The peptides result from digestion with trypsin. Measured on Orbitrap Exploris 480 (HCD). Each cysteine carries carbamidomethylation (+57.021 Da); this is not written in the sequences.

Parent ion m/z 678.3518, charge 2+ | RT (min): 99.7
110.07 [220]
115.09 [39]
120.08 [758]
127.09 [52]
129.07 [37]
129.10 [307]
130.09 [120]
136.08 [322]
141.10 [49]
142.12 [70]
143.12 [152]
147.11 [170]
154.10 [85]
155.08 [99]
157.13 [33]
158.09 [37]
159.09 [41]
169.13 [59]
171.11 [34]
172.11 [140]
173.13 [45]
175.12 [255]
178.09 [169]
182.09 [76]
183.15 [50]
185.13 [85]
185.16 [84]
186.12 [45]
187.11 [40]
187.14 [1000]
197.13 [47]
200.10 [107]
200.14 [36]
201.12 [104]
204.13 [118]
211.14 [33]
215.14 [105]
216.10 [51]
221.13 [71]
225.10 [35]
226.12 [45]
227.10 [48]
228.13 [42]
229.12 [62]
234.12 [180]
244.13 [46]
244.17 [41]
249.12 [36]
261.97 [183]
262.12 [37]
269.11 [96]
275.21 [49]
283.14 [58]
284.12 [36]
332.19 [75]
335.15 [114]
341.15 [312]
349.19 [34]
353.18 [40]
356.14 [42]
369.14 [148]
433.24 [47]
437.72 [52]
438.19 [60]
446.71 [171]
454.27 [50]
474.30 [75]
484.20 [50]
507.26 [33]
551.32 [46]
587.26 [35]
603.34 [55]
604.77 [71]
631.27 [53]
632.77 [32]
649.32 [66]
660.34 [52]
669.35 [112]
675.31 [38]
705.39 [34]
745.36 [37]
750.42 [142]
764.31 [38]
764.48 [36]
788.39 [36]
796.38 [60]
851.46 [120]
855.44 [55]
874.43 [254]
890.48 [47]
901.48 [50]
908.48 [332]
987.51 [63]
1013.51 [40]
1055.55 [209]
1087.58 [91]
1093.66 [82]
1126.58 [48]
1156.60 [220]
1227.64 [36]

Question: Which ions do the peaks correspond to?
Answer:
ion	m/z
y1 +R	175.12
y4 +SLV	474.30
y5 +E	603.34
y6 +F	750.42
y7 +T	851.46
y8 +G	908.48
y9 +F	1055.55
y10 +T	1156.60
y11 +A	1227.64
b2 +QA	200.10
y1-NH3	158.09
y8-H2O	890.48
b2-H2O	182.09
b3-H2O	283.14
b3-NH3	284.12
a2	172.11
prec-H2O²⁺	669.35
imm. F	120.08

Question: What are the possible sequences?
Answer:
  QATFGTFESLVR, 0.99

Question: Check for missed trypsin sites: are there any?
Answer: There are none.

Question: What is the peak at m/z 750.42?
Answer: Peak at m/z 750.42, assigned y6: the last 6 residues (FESLVR), charge 1+.

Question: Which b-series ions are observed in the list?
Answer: b2.